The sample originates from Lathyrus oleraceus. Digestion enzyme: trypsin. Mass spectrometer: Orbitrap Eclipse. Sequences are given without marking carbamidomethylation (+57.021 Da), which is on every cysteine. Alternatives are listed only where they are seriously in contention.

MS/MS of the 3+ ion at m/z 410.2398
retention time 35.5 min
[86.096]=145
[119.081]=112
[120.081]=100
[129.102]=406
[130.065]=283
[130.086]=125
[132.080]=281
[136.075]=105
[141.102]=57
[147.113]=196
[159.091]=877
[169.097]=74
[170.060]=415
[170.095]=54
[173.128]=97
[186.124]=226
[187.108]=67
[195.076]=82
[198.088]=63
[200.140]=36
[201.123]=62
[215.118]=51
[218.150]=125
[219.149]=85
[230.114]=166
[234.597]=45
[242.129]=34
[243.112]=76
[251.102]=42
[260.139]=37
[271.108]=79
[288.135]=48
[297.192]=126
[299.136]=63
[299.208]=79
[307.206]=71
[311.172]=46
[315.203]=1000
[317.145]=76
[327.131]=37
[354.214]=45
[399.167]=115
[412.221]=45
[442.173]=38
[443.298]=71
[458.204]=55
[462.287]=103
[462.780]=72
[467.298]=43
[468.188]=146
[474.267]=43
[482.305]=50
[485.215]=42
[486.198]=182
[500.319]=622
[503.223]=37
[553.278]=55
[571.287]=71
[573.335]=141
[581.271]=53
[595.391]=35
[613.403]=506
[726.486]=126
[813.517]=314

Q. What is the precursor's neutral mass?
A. From (m/z − 1.00728) × 3 we get 1227.698 Da.

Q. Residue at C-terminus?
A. That is lysine (K).

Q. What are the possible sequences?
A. WTQSLLGKPAK [99%]

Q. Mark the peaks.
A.
315.20 → y3
159.09 → imm. W
500.32 → y5
613.40 → y6
129.10 → y1-H2O
813.52 → y8
186.12 → int. GK
147.11 → y1
486.20 → b4-NH3
230.11 → int. TQ
86.10 → imm. L/I
726.49 → y7
297.19 → y3-H2O
218.15 → y2
130.09 → y1-NH3
399.17 → b3-NH3
462.29 → y9-H2O++
299.21 → int. LGK
317.15 → int. TQS
169.10 → int. PA
462.78 → y9-NH3++
307.21 → y6++
443.30 → y4
299.14 → int. TQS-H2O
201.12 → y2-NH3
141.10 → int. PA-CO
288.14 → b2
354.21 → int. GKPA
485.22 → b4-H2O
260.14 → a2
503.22 → b4
200.14 → y2-H2O

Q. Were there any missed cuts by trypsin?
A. No, none.